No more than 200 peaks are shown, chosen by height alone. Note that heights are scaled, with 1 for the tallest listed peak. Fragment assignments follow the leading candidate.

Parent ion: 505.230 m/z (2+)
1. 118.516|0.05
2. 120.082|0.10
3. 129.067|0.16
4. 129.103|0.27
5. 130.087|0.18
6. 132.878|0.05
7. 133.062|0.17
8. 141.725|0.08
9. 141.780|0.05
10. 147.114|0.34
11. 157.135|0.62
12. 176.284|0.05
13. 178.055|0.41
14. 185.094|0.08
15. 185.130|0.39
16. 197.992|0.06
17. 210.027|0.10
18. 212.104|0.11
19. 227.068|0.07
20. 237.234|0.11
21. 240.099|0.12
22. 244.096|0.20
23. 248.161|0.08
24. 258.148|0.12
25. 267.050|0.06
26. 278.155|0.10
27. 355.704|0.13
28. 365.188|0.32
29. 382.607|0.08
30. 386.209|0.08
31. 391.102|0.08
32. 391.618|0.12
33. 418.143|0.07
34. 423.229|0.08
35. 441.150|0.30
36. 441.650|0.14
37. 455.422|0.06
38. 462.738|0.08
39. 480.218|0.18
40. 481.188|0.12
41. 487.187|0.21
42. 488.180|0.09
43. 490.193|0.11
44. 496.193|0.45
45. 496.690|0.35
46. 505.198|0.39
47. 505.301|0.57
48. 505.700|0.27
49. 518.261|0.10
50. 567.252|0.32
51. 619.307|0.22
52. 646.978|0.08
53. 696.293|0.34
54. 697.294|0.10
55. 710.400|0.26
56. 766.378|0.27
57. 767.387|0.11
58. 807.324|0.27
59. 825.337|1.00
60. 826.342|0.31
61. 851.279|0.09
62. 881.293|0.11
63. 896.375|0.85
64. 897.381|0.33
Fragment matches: 147.114 [y1] | 278.155 [y2] | 365.188 [y3] | 480.218 [y4] | 567.252 [y5] | 696.293 [y6] | 825.337 [y7] | 896.375 [y8] | 185.130 [b2] | 129.103 [y1-H2O] | 130.087 [y1-NH3] | 807.324 [y7-H2O] | 157.135 [a2] | 697.294 [y6 13C] | 826.342 [y7 13C] | 897.381 [y8 13C]
Call: LAEESDSMK - 99%
Chemical formula: C40H68N10O18S
Calculated mass: 1008.4434 Da
Bonds covered: 8 of 8
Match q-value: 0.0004
From protein: Arsenite methyltransferase (AS3MT, Q9HBK9)
Residues: 349-357
Organism: Homo sapiens
Neutral mass: 1008.445 Da
Stretches of unproven order: none

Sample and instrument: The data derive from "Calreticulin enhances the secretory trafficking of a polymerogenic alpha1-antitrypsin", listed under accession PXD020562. The sample was prepared from Homo sapiens. Proteins were proteolysed with trypsin. These are HCD spectra.